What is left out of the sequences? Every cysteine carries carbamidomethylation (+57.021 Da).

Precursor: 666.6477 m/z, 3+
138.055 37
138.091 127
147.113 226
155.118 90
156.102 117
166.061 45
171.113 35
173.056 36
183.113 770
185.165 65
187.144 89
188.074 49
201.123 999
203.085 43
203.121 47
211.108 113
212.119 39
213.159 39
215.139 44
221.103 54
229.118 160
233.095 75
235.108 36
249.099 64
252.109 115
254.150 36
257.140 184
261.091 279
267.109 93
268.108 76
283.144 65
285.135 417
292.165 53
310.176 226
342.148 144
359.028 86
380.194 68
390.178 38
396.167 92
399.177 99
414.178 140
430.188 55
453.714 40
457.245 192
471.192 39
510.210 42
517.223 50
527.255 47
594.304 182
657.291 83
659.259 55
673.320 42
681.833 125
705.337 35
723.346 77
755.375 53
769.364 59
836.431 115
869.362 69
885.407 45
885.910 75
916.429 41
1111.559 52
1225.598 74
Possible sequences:
1) EVMEFHNFQLEHFYK (0.99)
PTMs: none; Chemical formula: C94H128N22O25S; Precursor mass error: +3.6 ppm; Intensity explained: 66%; Bonds covered: 11 of 14; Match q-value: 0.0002; From protein: Adenylosuccinate synthetase (purA, A0ABD4QTR5); Position in protein: 164-178; Observed mass: 1996.921 Da
Labelled peaks: 147.113 is y1, 201.123 is a2, 211.108 is b2-H2O, 229.118 is b2, 233.095 is int(ME-CO), 249.099 is int(EH-H2O), 252.109 is int(HN), 257.140 is int(FH-CO), 261.091 is int(ME), 267.109 is int(EH), 285.135 is int(FH), 292.165 is y2-H2O, 310.176 is y2, 342.148 is b3-H2O, 380.194 is int(LEH), 390.178 is int(NFQ), 396.167 is int(EFH-H2O), 399.177 is int(FHN), 414.178 is int(EFH), 457.245 is y3, 471.192 is b4-H2O, 594.304 is y4, 673.320 is y10-NH3++, 681.833 is y10++, 705.337 is y5-H2O, 723.346 is y5, 755.375 is y11++, 836.431 is y6, 869.362 is b7-H2O, 885.407 is y13++, 885.910 is y13++ iso1, 1111.559 is y8, 1225.598 is y9

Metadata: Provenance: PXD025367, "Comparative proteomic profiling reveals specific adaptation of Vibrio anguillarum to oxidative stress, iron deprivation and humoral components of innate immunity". Taxonomy: Vibrio anguillarum. Proteolytic enzyme: trypsin. Acquisition: HCD on Q Exactive.